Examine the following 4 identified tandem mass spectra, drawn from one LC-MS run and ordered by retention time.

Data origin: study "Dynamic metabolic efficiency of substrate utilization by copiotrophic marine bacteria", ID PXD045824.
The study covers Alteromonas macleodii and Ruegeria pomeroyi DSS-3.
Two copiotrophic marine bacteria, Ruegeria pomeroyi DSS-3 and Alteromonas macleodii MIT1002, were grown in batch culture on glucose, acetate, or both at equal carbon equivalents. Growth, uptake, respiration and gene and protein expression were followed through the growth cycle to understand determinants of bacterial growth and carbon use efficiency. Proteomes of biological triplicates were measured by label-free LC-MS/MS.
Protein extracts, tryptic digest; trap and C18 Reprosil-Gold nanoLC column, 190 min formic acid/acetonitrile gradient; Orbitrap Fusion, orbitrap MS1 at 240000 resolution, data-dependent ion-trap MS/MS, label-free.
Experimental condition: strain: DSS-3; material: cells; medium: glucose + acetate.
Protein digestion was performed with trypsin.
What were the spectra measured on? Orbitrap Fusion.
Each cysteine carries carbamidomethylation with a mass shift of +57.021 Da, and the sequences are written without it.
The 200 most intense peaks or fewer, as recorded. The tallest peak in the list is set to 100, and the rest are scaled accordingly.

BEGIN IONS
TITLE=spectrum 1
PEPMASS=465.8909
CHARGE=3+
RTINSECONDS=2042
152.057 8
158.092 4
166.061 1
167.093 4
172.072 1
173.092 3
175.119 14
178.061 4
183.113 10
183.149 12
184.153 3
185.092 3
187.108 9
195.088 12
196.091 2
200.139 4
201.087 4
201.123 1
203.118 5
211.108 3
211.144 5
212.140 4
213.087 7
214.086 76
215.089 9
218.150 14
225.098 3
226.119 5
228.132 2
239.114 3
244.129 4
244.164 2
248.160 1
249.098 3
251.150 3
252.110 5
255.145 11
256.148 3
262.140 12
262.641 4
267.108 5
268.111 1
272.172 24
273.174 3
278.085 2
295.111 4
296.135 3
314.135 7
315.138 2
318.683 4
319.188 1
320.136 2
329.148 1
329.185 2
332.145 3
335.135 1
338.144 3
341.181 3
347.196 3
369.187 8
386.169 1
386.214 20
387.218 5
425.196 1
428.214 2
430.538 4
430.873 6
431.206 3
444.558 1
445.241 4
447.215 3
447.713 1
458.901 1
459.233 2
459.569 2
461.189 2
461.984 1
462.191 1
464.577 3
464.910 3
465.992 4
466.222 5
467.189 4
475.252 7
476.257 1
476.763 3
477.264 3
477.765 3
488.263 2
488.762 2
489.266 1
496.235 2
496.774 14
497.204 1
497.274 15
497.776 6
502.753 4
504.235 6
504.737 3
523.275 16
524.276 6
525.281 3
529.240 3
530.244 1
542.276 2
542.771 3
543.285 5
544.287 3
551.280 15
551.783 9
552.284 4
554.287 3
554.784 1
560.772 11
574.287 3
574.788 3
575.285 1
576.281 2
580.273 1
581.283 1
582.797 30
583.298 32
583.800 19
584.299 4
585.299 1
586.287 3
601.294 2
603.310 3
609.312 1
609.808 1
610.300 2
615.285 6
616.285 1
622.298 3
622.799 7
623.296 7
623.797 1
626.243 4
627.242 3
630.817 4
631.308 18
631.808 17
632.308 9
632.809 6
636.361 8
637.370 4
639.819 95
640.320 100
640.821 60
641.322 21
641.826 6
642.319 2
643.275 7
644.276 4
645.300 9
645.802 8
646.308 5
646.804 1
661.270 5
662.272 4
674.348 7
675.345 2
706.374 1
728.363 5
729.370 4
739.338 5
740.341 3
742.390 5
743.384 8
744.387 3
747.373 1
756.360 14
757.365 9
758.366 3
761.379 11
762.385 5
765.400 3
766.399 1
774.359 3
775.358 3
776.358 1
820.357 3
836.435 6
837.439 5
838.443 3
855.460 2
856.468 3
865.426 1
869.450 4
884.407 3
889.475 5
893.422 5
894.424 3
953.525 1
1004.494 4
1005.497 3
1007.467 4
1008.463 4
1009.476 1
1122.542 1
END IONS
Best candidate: FM(+15.99)PDKSAQGAEAK [strong, 90%]
Theoretical neutral mass: 1394.6500 Da
Mass error: +0.6 ppm
From protein: Helicase, putative (SPO1417, Q5LTJ7)
Ion assignments: {"218.150": "y2", "347.196": "y3", "475.252": "y5", "603.310": "y6", "674.348": "y7", "761.379": "y8", "889.475": "y9", "445.241": "y9(2+)", "1004.494": "y10", "502.753": "y10(2+)", "551.280": "y11(2+)", "295.111": "b2", "200.139": "y2-H2O", "201.123": "y2-NH3", "329.185": "y3-H2O", "586.287": "y6-NH3", "542.276": "y11-H2O(2+)", "542.771": "y11-NH3(2+)", "444.558": "prec-CH4SO(3+)", "476.257": "y5 isotope", "551.783": "y11(2+) isotope", "552.284": "y11(2+) 2nd isotope", "762.385": "y8 isotope", "1005.497": "y10 isotope"}
Likely interfering peptide: INGDRAEIHNPR, charge 3, m/z 464.57; its peaks: y1 175.119, y2 272.172, y3 386.214, y4 523.275, y5 636.361, b7 756.360, y6 765.400, y7 836.435, b8 869.450

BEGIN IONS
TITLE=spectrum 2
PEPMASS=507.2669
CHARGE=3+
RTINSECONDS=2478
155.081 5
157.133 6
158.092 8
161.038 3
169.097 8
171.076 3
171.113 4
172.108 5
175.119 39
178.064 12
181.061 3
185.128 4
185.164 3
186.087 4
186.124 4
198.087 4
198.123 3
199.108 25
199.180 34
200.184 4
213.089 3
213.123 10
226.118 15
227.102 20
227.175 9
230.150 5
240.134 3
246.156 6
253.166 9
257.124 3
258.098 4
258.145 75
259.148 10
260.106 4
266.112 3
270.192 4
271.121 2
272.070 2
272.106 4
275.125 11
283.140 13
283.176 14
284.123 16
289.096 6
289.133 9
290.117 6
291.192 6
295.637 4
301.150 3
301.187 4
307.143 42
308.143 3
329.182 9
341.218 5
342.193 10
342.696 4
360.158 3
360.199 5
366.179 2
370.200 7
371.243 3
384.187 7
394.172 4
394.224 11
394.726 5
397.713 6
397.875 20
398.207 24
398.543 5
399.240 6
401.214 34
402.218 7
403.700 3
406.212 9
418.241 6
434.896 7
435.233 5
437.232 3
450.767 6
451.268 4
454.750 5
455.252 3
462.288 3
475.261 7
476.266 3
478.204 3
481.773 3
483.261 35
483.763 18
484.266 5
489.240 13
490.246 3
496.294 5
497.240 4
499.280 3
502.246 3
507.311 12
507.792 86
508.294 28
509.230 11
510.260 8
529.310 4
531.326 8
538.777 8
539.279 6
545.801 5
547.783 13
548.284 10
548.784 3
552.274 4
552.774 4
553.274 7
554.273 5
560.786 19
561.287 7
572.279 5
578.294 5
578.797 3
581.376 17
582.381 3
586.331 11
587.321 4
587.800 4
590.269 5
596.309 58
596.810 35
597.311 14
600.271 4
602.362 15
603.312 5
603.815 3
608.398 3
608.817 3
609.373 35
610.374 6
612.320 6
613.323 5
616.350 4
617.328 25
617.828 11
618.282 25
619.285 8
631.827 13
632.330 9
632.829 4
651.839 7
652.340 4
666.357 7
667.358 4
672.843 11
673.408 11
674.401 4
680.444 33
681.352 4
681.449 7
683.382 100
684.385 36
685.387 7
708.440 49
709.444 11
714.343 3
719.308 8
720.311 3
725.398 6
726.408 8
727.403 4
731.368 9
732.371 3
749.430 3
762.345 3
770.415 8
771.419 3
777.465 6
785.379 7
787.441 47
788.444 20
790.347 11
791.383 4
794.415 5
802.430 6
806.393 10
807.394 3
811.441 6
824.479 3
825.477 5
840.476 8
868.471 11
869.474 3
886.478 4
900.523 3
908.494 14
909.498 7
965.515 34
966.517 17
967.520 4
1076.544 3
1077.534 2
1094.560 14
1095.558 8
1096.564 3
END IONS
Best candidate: SGLAPEGPQPGKPER [very strong, 99%]
Theoretical neutral mass: 1518.7791 Da
Mass error: -0.1 ppm
From protein: 2,4-dienoyl-CoA reductase (fadH, Q5LMH7)
Ion assignments: {"175.119": "y1", "401.214": "y3", "529.310": "y4", "586.331": "y5", "683.382": "y6", "342.193": "y6(2+)", "811.441": "y7", "908.494": "y8", "454.750": "y8(2+)", "965.515": "y9", "483.261": "y9(2+)", "1094.560": "y10", "547.783": "y10(2+)", "596.309": "y11(2+)", "631.827": "y12(2+)", "258.145": "b3", "329.182": "b4", "608.817": "b13(2+)", "158.092": "y1-NH3", "384.187": "y3-NH3", "666.357": "y6-NH3", "794.415": "y7-NH3", "397.713": "y7-NH3(2+)", "1076.544": "y10-H2O", "1077.534": "y10-NH3", "538.777": "y10-H2O(2+)", "587.800": "y11-NH3(2+)", "240.134": "b3-H2O", "230.150": "a3", "301.187": "a4", "266.112": "internal PEG-H2O", "283.140": "internal GPQ", "283.176": "internal PGK", "284.123": "internal PEG", "259.148": "b3 isotope", "342.696": "y6(2+) isotope", "402.218": "y3 isotope", "455.252": "y8(2+) isotope", "483.763": "y9(2+) isotope", "484.266": "y9(2+) 2nd isotope", "539.279": "y10-H2O(2+) isotope", "548.284": "y10(2+) isotope", "548.784": "y10(2+) 2nd isotope", "596.810": "y11(2+) isotope", "597.311": "y11(2+) 2nd isotope", "632.330": "y12(2+) isotope", "632.829": "y12(2+) 2nd isotope", "667.358": "y6-NH3 isotope", "684.385": "y6 isotope", "685.387": "y6 2nd isotope", "909.498": "y8 isotope", "966.517": "y9 isotope", "967.520": "y9 2nd isotope", "1095.558": "y10 isotope", "1096.564": "y10 2nd isotope"}

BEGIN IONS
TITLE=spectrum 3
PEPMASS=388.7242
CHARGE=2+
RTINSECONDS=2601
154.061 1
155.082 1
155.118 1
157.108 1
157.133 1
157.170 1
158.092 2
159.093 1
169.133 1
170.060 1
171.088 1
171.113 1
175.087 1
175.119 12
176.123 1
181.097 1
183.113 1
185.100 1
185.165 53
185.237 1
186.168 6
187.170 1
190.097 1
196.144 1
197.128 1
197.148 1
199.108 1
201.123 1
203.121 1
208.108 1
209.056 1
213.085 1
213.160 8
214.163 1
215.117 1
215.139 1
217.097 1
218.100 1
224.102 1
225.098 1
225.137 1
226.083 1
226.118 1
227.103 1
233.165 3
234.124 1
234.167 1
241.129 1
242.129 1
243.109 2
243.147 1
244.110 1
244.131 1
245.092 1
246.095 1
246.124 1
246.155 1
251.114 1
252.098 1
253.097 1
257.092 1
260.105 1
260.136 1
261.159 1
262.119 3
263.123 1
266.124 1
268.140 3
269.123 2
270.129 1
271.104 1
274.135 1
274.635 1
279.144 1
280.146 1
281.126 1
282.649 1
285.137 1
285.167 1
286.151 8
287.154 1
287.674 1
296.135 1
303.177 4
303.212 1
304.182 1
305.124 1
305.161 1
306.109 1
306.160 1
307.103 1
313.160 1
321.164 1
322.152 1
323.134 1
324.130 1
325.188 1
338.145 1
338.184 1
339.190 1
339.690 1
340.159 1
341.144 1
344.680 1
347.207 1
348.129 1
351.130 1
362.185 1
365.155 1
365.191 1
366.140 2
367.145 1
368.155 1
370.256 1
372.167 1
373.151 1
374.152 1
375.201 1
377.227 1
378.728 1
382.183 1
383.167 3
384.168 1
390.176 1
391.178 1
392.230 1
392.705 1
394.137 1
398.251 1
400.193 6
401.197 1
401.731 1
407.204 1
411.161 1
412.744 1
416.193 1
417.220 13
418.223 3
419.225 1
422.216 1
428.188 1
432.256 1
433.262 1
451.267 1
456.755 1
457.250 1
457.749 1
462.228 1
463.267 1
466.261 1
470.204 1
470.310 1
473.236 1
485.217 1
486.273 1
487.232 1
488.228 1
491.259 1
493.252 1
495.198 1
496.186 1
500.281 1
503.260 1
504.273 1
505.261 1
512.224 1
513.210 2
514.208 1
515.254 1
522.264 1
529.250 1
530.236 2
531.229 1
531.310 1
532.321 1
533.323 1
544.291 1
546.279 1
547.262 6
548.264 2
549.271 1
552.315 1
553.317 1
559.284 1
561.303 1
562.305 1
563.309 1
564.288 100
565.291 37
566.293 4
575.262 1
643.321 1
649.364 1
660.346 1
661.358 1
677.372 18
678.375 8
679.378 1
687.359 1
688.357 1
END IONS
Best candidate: VPGYGRK [strong, 90%]
Theoretical neutral mass: 775.4341 Da
Mass error: -0.3 ppm
From protein: tRNA (5-methylaminomethyl-2-thiouridine)(34)-methyltransferase MnmD (mnmD, A0A9Q3ZNL6)
Ion assignments: {"303.212": "y2", "677.372": "y6", "339.190": "y6(2+)", "197.128": "b2", "417.220": "b4", "660.346": "y6-NH3", "169.133": "a2", "339.690": "y6(2+) isotope", "418.223": "b4 isotope", "419.225": "b4 2nd isotope", "678.375": "y6 isotope", "679.378": "y6 2nd isotope"}

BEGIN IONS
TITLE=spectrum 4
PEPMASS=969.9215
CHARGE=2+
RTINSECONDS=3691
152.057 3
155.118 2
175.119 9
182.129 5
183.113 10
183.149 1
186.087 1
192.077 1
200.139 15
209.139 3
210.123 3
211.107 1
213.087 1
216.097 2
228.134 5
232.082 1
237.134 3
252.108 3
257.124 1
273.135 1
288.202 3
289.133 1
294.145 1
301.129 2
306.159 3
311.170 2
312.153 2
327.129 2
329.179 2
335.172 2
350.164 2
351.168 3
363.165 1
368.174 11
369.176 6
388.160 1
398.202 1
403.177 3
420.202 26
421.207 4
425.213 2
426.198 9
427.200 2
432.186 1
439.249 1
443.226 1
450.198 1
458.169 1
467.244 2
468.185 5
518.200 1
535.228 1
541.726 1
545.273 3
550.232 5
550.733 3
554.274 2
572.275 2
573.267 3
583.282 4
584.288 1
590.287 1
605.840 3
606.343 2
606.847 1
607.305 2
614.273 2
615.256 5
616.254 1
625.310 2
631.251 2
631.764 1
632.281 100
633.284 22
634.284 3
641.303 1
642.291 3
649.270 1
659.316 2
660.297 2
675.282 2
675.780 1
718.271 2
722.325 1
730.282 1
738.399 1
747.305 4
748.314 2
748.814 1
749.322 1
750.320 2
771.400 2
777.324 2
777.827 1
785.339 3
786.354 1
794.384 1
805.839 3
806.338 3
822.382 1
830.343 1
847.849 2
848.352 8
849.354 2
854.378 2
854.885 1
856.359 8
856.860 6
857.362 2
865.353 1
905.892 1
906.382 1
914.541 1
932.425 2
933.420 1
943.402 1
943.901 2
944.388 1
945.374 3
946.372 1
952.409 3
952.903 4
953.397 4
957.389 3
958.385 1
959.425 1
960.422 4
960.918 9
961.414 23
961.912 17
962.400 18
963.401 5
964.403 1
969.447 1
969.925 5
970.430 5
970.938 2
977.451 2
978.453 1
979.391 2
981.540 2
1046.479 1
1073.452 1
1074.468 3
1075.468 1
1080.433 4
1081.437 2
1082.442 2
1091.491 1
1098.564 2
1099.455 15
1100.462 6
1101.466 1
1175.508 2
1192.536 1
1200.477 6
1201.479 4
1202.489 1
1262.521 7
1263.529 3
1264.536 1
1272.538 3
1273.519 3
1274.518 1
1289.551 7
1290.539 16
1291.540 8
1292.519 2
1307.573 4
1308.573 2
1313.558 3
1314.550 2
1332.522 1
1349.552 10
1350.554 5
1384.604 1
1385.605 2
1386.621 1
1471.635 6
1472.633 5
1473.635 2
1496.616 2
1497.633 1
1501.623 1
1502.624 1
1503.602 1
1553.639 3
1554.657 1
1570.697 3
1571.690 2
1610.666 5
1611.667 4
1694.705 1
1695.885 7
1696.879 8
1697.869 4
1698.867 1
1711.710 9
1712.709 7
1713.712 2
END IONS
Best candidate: QVTGGFSYHNTDPDNMR [very strong, 99%]
Theoretical neutral mass: 1937.8326 Da
Mass error: -2.2 ppm
From protein: Oxidoreductase, Gfo/Idh/MocA family (SPO0865, Q5LV37)
Ion assignments: {"175.119": "y1", "306.159": "y2", "420.202": "y3", "535.228": "y4", "632.281": "y5", "747.305": "y6", "848.352": "y7", "962.400": "y8", "1099.455": "y9", "550.232": "y9(2+)", "1262.521": "y10", "631.764": "y10(2+)", "1349.552": "y11", "675.282": "y11(2+)", "1496.616": "y12", "1553.639": "y13", "777.324": "y13(2+)", "1610.666": "y14", "805.839": "y14(2+)", "1711.710": "y15", "856.359": "y15(2+)", "905.892": "y16(2+)", "228.134": "b2", "329.179": "b3", "443.226": "b5", "590.287": "b6", "977.451": "b9", "1091.491": "b10", "1192.536": "b11", "1307.573": "b12", "289.133": "y2-NH3", "403.177": "y3-NH3", "518.200": "y4-NH3", "614.273": "y5-H2O", "615.256": "y5-NH3", "730.282": "y6-NH3", "830.343": "y7-H2O", "944.388": "y8-H2O", "945.374": "y8-NH3", "1332.522": "y11-NH3", "847.849": "y15-NH3(2+)", "210.123": "b2-H2O", "211.107": "b2-NH3", "311.170": "b3-H2O", "312.153": "b3-NH3", "425.213": "b5-H2O", "426.198": "b5-NH3", "572.275": "b6-H2O", "573.267": "b6-NH3", "659.316": "b7-H2O", "660.297": "b7-NH3", "822.382": "b8-H2O", "960.422": "b9-NH3", "1074.468": "b10-NH3", "1175.508": "b11-NH3", "1289.551": "b12-H2O", "1290.539": "b12-NH3", "1501.623": "b14-H2O", "1502.624": "b14-NH3", "200.139": "a2", "960.918": "prec-H2O(2+)", "961.414": "prec-NH3(2+)", "969.925": "prec(2+)", "213.087": "internal DP", "216.097": "internal NT", "252.108": "internal HN", "273.135": "internal YH-CO", "301.129": "internal YH", "327.129": "internal PDN", "363.165": "internal TGGF", "388.160": "internal SYH", "458.169": "internal PDNM", "468.185": "internal HNTD", "421.207": "y3 isotope", "427.200": "b5-NH3 isotope", "550.733": "y9(2+) isotope", "616.254": "y5-NH3 isotope", "633.284": "y5 isotope", "634.284": "y5 2nd isotope", "675.780": "y11(2+) isotope", "748.314": "y6 isotope", "749.322": "y6 2nd isotope", "777.827": "y13(2+) isotope", "806.338": "y14(2+) isotope", "849.354": "y7 isotope", "856.860": "y15(2+) isotope", "857.362": "y15(2+) 2nd isotope", "946.372": "y8-NH3 isotope", "961.912": "prec-NH3(2+) isotope", "963.401": "y8 isotope", "964.403": "y8 2nd isotope", "970.430": "prec(2+) isotope", "970.938": "prec(2+) 2nd isotope", "978.453": "b9 isotope", "1075.468": "b10-NH3 isotope", "1100.462": "y9 isotope", "1101.466": "y9 2nd isotope", "1263.529": "y10 isotope", "1264.536": "y10 2nd isotope", "1291.540": "b12-NH3 isotope", "1308.573": "b12 isotope", "1350.554": "y11 isotope", "1611.667": "y14 isotope", "1712.709": "y15 isotope", "1713.712": "y15 2nd isotope"}
Likely interfering peptide: MVHVSAIGADGDSDSAYSR, charge 2, m/z 969.44; its peaks: b3 368.174, b4 467.244, b5 554.274, y5 583.282, b6 625.310, b7 738.399, y7 785.339, y9 957.389, y12 1200.477, y13 1313.558, y14 1384.604, y15 1471.635, y16 1570.697